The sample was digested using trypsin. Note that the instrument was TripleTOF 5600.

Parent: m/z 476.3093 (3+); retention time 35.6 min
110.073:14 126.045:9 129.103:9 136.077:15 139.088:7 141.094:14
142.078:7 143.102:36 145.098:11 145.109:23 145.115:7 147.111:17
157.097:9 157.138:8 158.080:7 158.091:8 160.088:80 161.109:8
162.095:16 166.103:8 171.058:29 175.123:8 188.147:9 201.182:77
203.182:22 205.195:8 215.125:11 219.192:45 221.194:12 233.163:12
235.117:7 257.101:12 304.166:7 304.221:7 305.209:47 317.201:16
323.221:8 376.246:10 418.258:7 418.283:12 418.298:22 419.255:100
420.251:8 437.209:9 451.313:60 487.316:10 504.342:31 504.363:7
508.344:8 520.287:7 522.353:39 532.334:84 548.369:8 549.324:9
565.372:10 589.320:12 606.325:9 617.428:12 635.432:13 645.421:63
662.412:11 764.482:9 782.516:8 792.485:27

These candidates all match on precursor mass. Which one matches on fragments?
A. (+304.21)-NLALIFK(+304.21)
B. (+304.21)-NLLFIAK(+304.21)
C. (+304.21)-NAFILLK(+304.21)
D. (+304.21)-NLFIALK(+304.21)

B - (+304.21)-NLLFIAK(+304.21).

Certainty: secure
Annotated peaks: {"419.255": "b1", "532.334": "b2", "645.421": "b3", "451.313": "y1", "305.209": "tag ion", "522.353": "y2", "504.342": "a2", "792.485": "b4", "635.432": "y3", "617.428": "a3", "782.516": "y4"}